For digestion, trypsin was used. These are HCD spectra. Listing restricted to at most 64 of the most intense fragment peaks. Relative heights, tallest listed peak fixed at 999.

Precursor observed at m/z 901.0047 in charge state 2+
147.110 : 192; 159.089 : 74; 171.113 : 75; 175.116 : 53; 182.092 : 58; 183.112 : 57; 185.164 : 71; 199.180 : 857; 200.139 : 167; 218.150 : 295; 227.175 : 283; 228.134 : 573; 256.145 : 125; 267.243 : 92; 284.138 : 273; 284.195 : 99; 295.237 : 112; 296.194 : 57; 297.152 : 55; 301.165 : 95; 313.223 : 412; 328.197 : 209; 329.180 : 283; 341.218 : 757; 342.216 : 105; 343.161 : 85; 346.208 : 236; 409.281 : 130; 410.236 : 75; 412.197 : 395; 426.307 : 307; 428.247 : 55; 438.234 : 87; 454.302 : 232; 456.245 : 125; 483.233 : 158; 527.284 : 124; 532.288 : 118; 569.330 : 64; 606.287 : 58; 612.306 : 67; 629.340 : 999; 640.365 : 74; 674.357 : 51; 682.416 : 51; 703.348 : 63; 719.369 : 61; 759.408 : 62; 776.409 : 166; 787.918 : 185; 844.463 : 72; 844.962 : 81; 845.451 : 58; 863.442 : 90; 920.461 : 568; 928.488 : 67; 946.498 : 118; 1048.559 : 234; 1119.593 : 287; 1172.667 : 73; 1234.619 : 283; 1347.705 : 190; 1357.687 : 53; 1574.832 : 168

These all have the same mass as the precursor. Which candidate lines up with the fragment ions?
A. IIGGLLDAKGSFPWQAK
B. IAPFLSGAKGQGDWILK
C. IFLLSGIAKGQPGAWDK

Candidate A: IIGGLLDAKGSFPWQAK.

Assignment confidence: confident, 99%
Explained peaks: 629.340 y5, 199.180 a2, 341.218 b4, 228.134 IGG internal, 920.461 y8, 313.223 a4, 412.197 PWQ internal, 426.307 a5, 218.150 y2, 1119.593 y10, 1234.619 y11, 329.180 y3-NH3, 227.175 b2, 284.138 PW internal, 346.208 y3, 1048.559 y9, 454.302 b5, 328.197 y3-H2O, 147.110 y1, 1347.705 y12, 787.918 y15++, 1574.832 y15, 200.139 y2-H2O, 776.409 y6, 483.233 PWQA internal, 256.145 PW-CO internal, 532.288 y4, 284.195 b3, 863.442 y7, 844.962 y16++ 13C, 171.113 IG internal, 159.089 imm W, 1172.667 b12, 844.463 y16++, 759.408 y14++, 428.247 LDAK internal, 674.357 y12++, 682.416 b7